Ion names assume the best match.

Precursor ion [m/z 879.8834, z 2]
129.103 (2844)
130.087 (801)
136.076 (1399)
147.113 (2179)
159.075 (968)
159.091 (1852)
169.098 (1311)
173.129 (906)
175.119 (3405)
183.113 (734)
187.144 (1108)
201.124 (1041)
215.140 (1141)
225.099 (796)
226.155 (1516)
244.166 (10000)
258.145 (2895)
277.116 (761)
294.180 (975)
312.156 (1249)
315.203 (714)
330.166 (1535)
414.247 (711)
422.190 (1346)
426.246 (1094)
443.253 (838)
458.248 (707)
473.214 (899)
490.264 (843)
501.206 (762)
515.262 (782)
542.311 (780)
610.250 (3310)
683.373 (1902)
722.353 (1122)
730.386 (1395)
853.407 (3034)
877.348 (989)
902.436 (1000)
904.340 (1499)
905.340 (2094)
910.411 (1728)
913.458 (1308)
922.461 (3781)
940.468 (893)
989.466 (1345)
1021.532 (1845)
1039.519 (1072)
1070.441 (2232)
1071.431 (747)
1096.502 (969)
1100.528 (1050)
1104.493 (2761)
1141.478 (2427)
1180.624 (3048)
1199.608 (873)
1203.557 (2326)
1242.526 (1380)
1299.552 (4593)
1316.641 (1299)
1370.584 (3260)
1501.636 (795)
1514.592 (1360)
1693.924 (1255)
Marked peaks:
ion	m/z
y1	175.119
y4	490.264
y6	722.353
y7	853.407
y8	910.411
y9	1070.441
y10	1141.478
y11	1242.526
y12	1299.552
y13	1370.584
y14	1501.636
b2	159.075
b3	258.145
Best candidate: TGVMAGTAC[Carbamidomethyl]GMTMSLDR
How sure: very strong, 99%
Mods: carbamidomethylation on C9
Elemental formula: C68H119N21O25S4
Matched intensity: 27%
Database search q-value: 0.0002
Protein's organism: Streptomyces rimosus
Precursor neutral mass: 1757.752 Da
Residues whose order the peaks leave open: T1-G2, T12-M13, S14-D16

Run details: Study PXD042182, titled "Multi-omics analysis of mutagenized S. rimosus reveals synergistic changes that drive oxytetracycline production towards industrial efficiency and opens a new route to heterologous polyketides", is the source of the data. Origin (species): Streptomyces rimosus subsp. rimosus. Enzymatic digestion was performed using trypsin. Tandem mass spectra were obtained on Q Exactive HF. Fragment peaks have been charge-reduced to 1+ wherever their charge could be determined.